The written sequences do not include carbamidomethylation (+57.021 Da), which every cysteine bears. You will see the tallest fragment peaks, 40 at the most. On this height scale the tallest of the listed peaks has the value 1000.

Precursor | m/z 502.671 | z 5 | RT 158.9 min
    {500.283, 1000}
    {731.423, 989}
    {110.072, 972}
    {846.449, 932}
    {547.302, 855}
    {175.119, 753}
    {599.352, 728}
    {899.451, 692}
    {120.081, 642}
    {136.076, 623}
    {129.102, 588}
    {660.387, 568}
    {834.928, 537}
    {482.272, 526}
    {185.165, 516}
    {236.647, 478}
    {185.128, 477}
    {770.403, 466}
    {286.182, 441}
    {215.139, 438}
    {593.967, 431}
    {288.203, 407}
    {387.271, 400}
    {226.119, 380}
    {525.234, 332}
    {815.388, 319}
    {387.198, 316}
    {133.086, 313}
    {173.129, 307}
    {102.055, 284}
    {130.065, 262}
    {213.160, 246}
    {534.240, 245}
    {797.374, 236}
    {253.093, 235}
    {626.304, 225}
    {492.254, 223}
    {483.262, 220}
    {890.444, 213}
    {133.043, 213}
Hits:
- GSNKLVIEEAERSIHDALCVIR: 99%
Modifications: only the fixed ones
Monoisotopic mass: 2508.3119 Da
Matched intensity: 66%
Source protein: T-complex protein 1 subunit delta (CCT4, P50991)
Location: 392-413
Neutral mass: 2508.319 Da
Residues whose order the peaks leave open: G1-K4, A10-I14
Peak annotations:
175.119: y1
288.203: y2
387.271: y3
547.302: y4
660.387: y5
731.423: y6
846.449: y7
492.254: y8++
770.403: y13++
834.928: y14++
899.451: y15++
387.198: b4
500.283: b5
599.352: b6
890.444: y15-H2O++
482.272: b5-H2O
185.128: int AL
185.165: int LV-CO
213.160: int LV
253.093: int HD
102.055: Imm-E
110.072: Imm-H
133.043: Imm-C(cam)

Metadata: In terms of species, the sample is from Homo sapiens. Sample conditions: material: breast tumour tissue (FFPE) spiked with super-SILAC mix. Peptides were produced with trypsin as the protease. Note that fragmentation was by HCD.